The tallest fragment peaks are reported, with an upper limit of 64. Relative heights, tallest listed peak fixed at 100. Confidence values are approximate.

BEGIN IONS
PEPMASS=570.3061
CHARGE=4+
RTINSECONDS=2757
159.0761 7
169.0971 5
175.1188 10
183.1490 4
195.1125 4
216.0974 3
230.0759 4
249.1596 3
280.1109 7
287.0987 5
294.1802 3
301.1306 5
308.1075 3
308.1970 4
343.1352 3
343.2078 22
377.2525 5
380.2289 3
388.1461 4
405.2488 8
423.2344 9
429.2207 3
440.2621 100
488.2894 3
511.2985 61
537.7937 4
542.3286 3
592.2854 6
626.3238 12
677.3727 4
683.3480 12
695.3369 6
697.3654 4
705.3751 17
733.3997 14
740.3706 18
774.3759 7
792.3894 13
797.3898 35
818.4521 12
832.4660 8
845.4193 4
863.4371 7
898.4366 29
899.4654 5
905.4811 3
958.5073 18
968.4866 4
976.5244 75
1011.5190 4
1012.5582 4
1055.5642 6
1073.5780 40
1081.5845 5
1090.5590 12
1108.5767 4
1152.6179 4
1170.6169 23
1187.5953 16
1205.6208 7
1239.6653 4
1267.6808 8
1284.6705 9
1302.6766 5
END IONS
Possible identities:
1) KYHYLISAPPPLTGGGDAPPAR: 99%
Elemental formula: C105H160N28O29 | Mass error: +2.1 ppm | Explained intensity: 83% | Species: Sordaria macrospora | Neutral mass: 2277.195 Da | Residues whose order the peaks leave open: K1-H3, P20-A21
Matched peaks:
| m/z | ion |
|---|---|
| 159.0761 | internal-SA |
| 169.0971 | internal-AP |
| 175.1188 | y1 |
| 195.1125 | internal-PP |
| 216.0974 | internal-TGG |
| 230.0759 | internal-GGD |
| 287.0987 | internal-GGGD |
| 301.1306 | internal-YH |
| 308.1970 | internal-PPL |
| 343.2078 | y3 |
| 405.2488 | internal-PPPL |
| 423.2344 | b11^3+ |
| 429.2207 | b3 |
| 440.2621 | y4 |
| 511.2985 | y5 |
| 592.2854 | b4 |
| 626.3238 | y6 |
| 677.3727 | a5 |
| 683.3480 | y7 |
| 705.3751 | b5 |
| 740.3706 | y8 |
| 797.3898 | y9 |
| 818.4521 | b6 |
| 898.4366 | y10 |
| 905.4811 | b7 |
| 958.5073 | b8-18 |
| 968.4866 | b19^2+ |
| 976.5244 | b8 |
| 1011.5190 | y11 |
| 1055.5642 | b9-18 |
| 1073.5780 | b9 |
| 1090.5590 | y12-18 |
| 1108.5767 | y12 |
| 1152.6179 | b10-18 |
| 1170.6169 | b10 |
| 1187.5953 | y13-18 |
| 1205.6208 | y13 |
| 1267.6808 | b11 |
| 1284.6705 | y14-18 |
| 1302.6766 | y14 |

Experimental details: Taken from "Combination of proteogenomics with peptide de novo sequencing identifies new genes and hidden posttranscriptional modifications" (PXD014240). Species: Sordaria macrospora. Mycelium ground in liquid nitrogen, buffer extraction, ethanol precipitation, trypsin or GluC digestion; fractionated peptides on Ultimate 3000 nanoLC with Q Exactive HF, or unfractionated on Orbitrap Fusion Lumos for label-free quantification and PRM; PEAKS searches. Experimental condition: strain: R19027 (wild type); genotype: wild type; genome: PRJNA391581; material: mycelium; time: 7 days; medium: BMM liquid medium; method: trypsin digestion, pH 8. The protease here was trypsin.